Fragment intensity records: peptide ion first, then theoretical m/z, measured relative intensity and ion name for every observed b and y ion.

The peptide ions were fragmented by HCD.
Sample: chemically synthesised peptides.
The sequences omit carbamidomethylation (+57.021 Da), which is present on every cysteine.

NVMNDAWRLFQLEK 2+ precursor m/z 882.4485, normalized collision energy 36
147.113 / 585 y(1)
214.119 / 1000 b(2)
276.155 / 342 y(2)
345.159 / 122 b(3)
389.239 / 293 y(3)
664.366 / 146 y(5)
987.447 / 98 b(8)
1100.531 / 122 b(9)
1119.631 / 146 y(8)
1190.668 / 439 y(9)
1247.599 / 244 b(10)
1305.695 / 293 y(10)
1375.658 / 122 b(11)
1419.738 / 342 y(11)
1550.778 / 342 y(12)

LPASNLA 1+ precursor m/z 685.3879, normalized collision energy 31
211.144 / 540 b(2)
282.181 / 590 b(3)
483.256 / 1000 b(5)
572.304 / 900 y(6)
596.340 / 560 b(6)

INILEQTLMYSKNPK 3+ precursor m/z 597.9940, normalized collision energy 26
147.113 / 30 y(1)
228.134 / 610 b(2)
244.166 / 60 y(2)
341.218 / 150 b(3)
358.208 / 50 y(3)
368.703 / 10 y(6)++
490.765 / 10 y(8)++
541.289 / 30 y(9)++
573.336 / 40 y(5)
605.318 / 110 y(10)++
669.840 / 620 y(11)++
717.887 / 30 b(12)++
726.382 / 910 y(12)++
736.399 / 100 y(6)
774.908 / 30 b(13)++
782.924 / 1000 y(13)++
823.435 / 10 b(14)++
839.945 / 730 y(14)++
867.439 / 130 y(7)
980.523 / 50 y(8)
1081.571 / 50 y(9)
1209.630 / 30 y(10)

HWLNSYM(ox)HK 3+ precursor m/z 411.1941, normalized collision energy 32
147.113 / 150 y(1)
284.172 / 490 y(2)
297.639 / 50 y(4)++
324.146 / 1000 b(2)
431.207 / 390 y(3)
437.230 / 350 b(3)
551.273 / 260 b(4)
594.270 / 150 y(4)
638.305 / 140 b(5)
681.302 / 190 y(5)
795.345 / 70 y(6)
801.368 / 20 b(6)

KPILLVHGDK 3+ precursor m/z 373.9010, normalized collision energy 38
147.113 / 250 y(1)
226.155 / 90 b(2)
228.614 / 120 y(4)++
262.140 / 150 y(2)
278.148 / 20 y(5)++
319.161 / 600 y(3)
334.690 / 20 y(6)++
339.239 / 170 b(3)
391.232 / 10 y(7)++
452.323 / 200 b(4)
456.220 / 1000 y(4)
555.289 / 320 y(5)
565.407 / 80 b(5)
664.476 / 20 b(6)
668.373 / 260 y(6)
781.457 / 290 y(7)
894.541 / 80 y(8)

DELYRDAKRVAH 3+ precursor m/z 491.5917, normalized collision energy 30
156.077 / 410 y(1)
227.114 / 40 y(2)
245.077 / 290 b(2)
305.693 / 20 y(5)++
326.182 / 20 y(3)
341.211 / 1000 y(6)++
358.161 / 30 b(3)
398.725 / 20 y(7)++
476.775 / 60 y(8)++
482.283 / 50 y(4)
558.307 / 410 y(9)++
574.296 / 80 b(9)++
614.849 / 750 y(10)++
623.831 / 50 b(10)++
659.349 / 330 b(11)++
677.325 / 50 b(5)
679.370 / 70 y(11)++
681.415 / 10 y(6)
792.352 / 340 b(6)
796.442 / 10 y(7)

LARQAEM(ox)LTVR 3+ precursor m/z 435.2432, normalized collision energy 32
175.119 / 400 y(1)
185.128 / 70 b(2)
235.148 / 40 b(4)++
244.663 / 10 y(4)++
270.666 / 60 b(5)++
274.187 / 250 y(2)
318.181 / 30 y(5)++
335.188 / 120 b(6)++
341.230 / 120 b(3)
375.235 / 1000 y(3)
408.705 / 80 b(7)++
469.288 / 180 b(4)
488.319 / 970 y(4)
515.771 / 20 b(9)++
540.325 / 400 b(5)
560.301 / 150 y(9)++
595.819 / 420 y(10)++
635.354 / 240 y(5)
669.368 / 770 b(6)
764.397 / 40 y(6)
816.403 / 170 b(7)
835.434 / 20 y(7)
963.493 / 10 y(8)

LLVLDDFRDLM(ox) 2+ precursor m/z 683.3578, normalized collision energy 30
166.053 / 100 y(1)
227.175 / 1000 b(2)
279.137 / 20 y(2)
326.244 / 310 b(3)
439.328 / 20 b(4)
520.740 / 30 y(8)++
550.265 / 40 y(4)
570.274 / 20 y(9)++
626.816 / 10 y(10)++
697.334 / 170 y(5)
812.361 / 120 y(6)
927.388 / 400 y(7)
1040.472 / 430 y(8)
1087.578 / 30 b(9)
1139.540 / 280 y(9)
1200.662 / 20 b(10)
1252.624 / 20 y(10)

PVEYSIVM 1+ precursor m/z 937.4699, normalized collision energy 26
197.128 / 145 b(2)
249.127 / 48 y(2)
326.171 / 758 b(3)
489.234 / 774 b(4)
576.266 / 871 b(5)
612.306 / 65 y(5)
689.350 / 984 b(6)
741.349 / 32 y(6)
788.419 / 1000 b(7)